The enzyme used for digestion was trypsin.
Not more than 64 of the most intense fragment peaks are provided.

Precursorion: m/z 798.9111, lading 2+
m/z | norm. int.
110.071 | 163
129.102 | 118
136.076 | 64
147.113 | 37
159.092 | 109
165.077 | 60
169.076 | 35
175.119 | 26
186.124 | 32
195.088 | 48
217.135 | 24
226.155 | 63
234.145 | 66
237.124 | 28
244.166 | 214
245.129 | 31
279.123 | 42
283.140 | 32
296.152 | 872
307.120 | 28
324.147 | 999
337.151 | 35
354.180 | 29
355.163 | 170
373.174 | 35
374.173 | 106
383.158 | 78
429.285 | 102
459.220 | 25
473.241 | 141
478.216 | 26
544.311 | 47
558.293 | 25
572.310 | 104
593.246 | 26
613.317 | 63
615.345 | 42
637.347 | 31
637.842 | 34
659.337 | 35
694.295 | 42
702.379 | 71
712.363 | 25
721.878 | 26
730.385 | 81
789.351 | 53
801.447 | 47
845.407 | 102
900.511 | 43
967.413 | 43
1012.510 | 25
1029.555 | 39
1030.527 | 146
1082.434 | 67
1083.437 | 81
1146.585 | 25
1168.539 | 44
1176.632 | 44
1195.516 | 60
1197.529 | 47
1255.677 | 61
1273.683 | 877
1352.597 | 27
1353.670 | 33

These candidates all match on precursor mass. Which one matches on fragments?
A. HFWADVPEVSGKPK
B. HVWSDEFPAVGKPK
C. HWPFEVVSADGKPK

HWPFEVVSADGKPK, candidate C.

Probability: 0.99
Peak identities: 110.07 [imm(H)], 129.10 [y1-H2O], 147.11 [y1], 159.09 [imm(W)], 186.12 [GK internal], 217.14 [PF-CO internal], 226.16 [y2-H2O], 244.17 [y2], 245.13 [PF internal], 296.15 [a2], 324.15 [b2], 373.17 [VSAD internal], 374.17 [PFE internal], 429.29 [y4], 473.24 [PFEV internal], 544.31 [y5], 572.31 [PFEVV internal], 615.35 [y6], 637.35 [y12^2], 702.38 [y7], 721.88 [y13-NH3^2], 730.39 [y13^2], 801.45 [y8], 900.51 [y9], 1029.56 [y10], 1168.54 [b10], 1176.63 [y11], 1255.68 [y12-H2O], 1273.68 [y12], 1353.67 [b12]